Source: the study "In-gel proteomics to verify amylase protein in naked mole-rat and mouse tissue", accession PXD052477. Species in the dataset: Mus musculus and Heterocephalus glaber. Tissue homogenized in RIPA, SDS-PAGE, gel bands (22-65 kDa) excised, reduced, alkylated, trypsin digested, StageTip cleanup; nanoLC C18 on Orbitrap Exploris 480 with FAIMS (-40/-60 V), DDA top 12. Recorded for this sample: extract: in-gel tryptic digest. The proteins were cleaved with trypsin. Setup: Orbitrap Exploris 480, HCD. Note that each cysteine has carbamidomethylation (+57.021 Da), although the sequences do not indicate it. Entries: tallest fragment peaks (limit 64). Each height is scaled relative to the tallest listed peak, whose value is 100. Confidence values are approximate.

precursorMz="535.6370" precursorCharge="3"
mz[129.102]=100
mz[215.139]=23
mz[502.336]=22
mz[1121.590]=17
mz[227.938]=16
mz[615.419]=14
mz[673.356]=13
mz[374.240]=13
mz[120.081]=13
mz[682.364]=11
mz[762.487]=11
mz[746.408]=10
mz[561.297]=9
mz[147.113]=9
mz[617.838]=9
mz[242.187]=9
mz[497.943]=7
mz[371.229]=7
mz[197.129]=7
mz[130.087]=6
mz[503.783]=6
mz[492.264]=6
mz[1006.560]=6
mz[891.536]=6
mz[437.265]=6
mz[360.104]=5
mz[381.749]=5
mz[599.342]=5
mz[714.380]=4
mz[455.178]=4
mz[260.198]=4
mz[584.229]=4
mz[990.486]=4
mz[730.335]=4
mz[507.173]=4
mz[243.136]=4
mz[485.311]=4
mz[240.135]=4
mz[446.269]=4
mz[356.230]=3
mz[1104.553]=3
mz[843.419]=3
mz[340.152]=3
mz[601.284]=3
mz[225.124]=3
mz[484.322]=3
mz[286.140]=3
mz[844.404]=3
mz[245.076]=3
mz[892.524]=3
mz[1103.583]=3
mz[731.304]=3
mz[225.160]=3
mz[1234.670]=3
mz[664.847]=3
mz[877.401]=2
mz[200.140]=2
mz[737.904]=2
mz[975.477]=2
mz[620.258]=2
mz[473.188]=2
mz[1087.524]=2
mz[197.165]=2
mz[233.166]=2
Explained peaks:
147.11 y1 +K
260.20 y2 +L
374.24 y3 +N
502.34 y4 +K
615.42 y5 +I
762.49 y6 +F
381.75 y6 2+
891.54 y7 +E
446.27 y7 2+
1006.56 y8 +D
503.78 y8 2+
1121.59 y9 +D
561.30 y9 2+
1234.67 y10 +I
617.84 y10 2+
682.36 y11 2+ +E
746.41 y12 2+ +K
497.94 y12 3+
242.19 b2 +LK
371.23 b3 +E
484.32 b4 +I
599.34 b5 +D
714.38 b6 +D
843.42 b7 +E
990.49 b8 +F
673.36 b11 2+ +IKN
129.10 y1-H2O
130.09 y1-NH3
356.23 y3-H2O
485.31 y4-NH3
437.27 y7-H2O 2+
1104.55 y9-NH3
737.90 y12-NH3 2+
225.16 b2-NH3
664.85 b11-NH3 2+
215.14 internal-EI-CO
225.12 internal-EI-H2O
243.14 internal-EI
245.08 internal-DE
360.10 internal-DDE
473.19 internal-EIDD
507.17 internal-DDEF
120.08 immonium F
Sequence: LKEIDDEFIKNLK [high]
Elemental formula: C73H121N17O23 | Intensity explained: 83% | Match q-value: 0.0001 | Neutral mass: 1603.889 Da | Residues the ladder does not order: none